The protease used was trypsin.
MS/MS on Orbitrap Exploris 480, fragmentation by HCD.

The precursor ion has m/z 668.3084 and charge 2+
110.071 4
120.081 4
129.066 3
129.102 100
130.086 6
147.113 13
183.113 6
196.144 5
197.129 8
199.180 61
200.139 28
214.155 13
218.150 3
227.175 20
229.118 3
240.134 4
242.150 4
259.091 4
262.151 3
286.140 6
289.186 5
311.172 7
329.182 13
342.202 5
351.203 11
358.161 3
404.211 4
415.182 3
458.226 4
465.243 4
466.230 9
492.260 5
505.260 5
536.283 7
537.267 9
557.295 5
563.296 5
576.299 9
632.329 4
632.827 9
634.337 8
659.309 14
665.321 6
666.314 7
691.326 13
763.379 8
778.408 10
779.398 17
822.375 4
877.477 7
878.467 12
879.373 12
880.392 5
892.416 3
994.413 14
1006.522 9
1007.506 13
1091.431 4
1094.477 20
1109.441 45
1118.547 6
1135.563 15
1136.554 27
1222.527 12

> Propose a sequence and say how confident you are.
ILDDGMDATDAAK [99%]

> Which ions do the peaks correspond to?
129.102 (y1-H2O), 130.086 (y1-NH3), 147.113 (y1), 199.180 (a2), 218.150 (y2), 227.175 (b2), 289.186 (y3), 342.202 (b3), 404.211 (y4), 505.260 (y5), 576.299 (y6), 691.326 (y7), 994.413 (y10), 1091.431 (y11-H2O), 1109.441 (y11), 1222.527 (y12)
Another precursor seems to contribute: AKEEVLEANGFK (2+), giving 200.139 (b2), 329.182 (b3), 351.203 (y3), 458.226 (b4), 465.243 (y4), 536.283 (y5), 557.295 (b5), 665.321 (y6), 778.408 (y7), 877.477 (y8), 1006.522 (y9), 1135.563 (y10)